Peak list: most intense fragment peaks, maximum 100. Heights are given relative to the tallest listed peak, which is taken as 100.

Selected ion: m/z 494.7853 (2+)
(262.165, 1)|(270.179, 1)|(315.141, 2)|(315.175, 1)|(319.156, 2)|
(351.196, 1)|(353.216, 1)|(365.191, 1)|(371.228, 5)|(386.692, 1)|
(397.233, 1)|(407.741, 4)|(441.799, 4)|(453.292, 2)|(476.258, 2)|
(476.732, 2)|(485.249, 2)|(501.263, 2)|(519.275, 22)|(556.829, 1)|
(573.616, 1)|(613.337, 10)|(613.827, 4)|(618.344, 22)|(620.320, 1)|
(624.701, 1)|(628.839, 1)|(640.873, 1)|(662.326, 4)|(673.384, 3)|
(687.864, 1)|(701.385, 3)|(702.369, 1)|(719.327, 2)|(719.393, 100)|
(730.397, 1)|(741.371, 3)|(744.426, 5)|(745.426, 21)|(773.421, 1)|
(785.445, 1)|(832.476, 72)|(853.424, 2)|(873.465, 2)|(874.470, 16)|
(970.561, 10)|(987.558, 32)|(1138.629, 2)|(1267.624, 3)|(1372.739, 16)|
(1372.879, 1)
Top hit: GVITVK(lac)DGK
Confidence in the match: more likely than not, 75%
Precursor neutral mass: 987.556 Da
Peak annotations:
mz,ion
270.179,b3
319.156,y3
351.196,y6-H2O^2
353.216,b4-H2O
371.228,b4
407.741,y7-H2O^2
501.263,y4-H2O
519.275,y4
618.344,y5
701.385,y6-H2O
702.369,y6-NH3
719.393,y6
785.445,b7
832.476,y7

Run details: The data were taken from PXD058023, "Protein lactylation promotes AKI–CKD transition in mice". The sample derives from Mus musculus. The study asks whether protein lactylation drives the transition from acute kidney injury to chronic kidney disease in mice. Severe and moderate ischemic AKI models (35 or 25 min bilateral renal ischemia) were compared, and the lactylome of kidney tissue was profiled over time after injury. The sample: material: kidney. Digestion: trypsin. Acquisition was done on timsTOF Pro. Charge deconvolution was applied to those fragments whose charge was readable.